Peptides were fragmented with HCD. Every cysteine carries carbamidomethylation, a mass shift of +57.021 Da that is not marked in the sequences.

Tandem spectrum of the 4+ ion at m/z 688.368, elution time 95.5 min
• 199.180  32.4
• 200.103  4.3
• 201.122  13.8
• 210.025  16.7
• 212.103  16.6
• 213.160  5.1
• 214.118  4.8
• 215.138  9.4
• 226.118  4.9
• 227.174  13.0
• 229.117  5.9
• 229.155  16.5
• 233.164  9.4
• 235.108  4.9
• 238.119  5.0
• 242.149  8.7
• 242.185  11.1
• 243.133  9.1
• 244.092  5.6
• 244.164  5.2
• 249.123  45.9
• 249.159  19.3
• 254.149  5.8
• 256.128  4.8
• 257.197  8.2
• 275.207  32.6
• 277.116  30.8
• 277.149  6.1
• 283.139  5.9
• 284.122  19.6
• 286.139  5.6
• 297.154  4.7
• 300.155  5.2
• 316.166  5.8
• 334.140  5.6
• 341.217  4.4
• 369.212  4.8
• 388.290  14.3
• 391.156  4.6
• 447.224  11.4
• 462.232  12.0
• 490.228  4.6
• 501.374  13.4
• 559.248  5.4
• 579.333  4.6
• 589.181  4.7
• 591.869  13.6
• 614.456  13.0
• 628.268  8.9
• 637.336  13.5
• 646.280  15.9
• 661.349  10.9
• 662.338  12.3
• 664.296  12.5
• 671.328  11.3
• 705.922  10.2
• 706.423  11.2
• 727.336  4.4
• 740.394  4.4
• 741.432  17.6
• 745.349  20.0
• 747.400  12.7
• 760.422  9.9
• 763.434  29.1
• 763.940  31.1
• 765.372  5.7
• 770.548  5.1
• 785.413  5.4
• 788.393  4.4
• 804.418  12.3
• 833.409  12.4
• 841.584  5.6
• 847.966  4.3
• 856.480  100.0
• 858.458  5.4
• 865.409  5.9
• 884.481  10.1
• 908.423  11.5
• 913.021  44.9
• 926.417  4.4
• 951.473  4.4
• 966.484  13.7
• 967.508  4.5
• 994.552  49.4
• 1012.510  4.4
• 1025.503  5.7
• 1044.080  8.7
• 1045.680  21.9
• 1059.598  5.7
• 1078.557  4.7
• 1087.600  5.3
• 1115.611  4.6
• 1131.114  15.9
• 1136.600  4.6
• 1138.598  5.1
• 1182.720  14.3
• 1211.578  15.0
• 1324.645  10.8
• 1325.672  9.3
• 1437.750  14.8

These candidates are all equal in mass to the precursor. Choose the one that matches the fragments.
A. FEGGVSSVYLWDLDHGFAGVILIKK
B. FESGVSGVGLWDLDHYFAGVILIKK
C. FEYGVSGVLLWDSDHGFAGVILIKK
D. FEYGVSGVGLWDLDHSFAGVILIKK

A. b and y ions that find a matching peak: 23 for A, 10 for B, 10 for C and 7 for D.

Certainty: high, 99%
Peak labels: {"856.48": "y15(2+)", "994.55": "y17(2+)", "249.12": "a2", "913.02": "y16(2+)", "275.21": "y2", "199.18": "IL-CO internal", "763.94": "y14(2+) M+1", "277.12": "b2", "763.43": "y14(2+)", "1045.68": "y10", "745.35": "b8-H2O", "646.28": "b7-H2O", "1131.11": "y20(2+)", "388.29": "y3", "1182.72": "y11", "201.12": "DL-CO internal", "591.87": "y11(2+)", "501.37": "y4", "227.17": "IL internal", "614.46": "y5", "664.30": "b7", "462.23": "a5", "908.42": "b9-H2O", "706.42": "y13(2+) M+1", "242.19": "IK internal", "705.92": "y13(2+)", "1044.08": "y18(2+)", "257.20": "y2-H2O", "229.12": "DL internal", "244.09": "EGG internal", "841.58": "y8", "334.14": "b3", "559.25": "b6-H2O", "1087.60": "y19(2+)", "213.16": "VI internal", "770.55": "y7", "214.12": "GGV internal", "391.16": "b4", "490.23": "b5", "926.42": "b9", "341.22": "AGVI internal", "847.97": "y15-NH3(2+)"}